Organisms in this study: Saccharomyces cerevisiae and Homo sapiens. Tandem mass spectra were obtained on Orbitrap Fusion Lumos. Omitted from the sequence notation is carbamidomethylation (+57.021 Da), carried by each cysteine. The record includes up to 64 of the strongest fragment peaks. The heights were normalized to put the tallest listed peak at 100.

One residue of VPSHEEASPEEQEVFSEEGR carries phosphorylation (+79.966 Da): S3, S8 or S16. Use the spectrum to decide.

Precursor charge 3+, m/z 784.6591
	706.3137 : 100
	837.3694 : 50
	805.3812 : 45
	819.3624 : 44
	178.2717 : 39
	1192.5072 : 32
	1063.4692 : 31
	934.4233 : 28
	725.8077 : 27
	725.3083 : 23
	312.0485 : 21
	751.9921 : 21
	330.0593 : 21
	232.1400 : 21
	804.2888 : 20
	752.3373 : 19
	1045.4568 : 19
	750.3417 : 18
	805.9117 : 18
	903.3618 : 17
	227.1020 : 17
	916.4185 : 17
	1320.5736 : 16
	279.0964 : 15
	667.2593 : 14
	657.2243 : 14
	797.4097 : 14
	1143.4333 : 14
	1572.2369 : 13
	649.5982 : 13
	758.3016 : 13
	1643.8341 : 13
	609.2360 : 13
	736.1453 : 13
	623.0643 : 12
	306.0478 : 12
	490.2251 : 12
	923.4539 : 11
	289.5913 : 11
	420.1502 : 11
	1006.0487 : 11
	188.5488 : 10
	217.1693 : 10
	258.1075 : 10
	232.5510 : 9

It sits on S16: VPSHEEASPEEQEVFS[+79.9663]EEGR. There is a fit between b13++ at 725.3083, y6+ at 804.2888 and y7+ at 903.3618 and S16, and none between b13++ at 725.3083, y6+ at 804.2888 and y7+ at 903.3618 and S8. S16, not S3, is consistent with b13++ at 725.3083, y6+ at 804.2888 and b8+ at 837.3694.

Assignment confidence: 99%
Labelled peaks:
y6-H3PO4+: 706.3137
b8+: 837.3694
y7-H3PO4+: 805.3812
b8-H2O+: 819.3624
b11+: 1192.5072
b10+: 1063.4692
b9+: 934.4233
b13++ iso1: 725.8077
b13++: 725.3083
parent-H3PO4+++: 751.9921
y2+: 232.1400
y6+: 804.2888
parent-H3PO4+++ iso1: 752.3373
b10-H2O+: 1045.4568
b7+: 750.3417
y7+: 903.3618
int PE: 227.1020
b9-H2O+: 916.4185
b12+: 1320.5736
y5+: 657.2243
y9-NH3+: 1143.4333
y12++: 758.3016
y4+: 490.2251
int EQ: 258.1075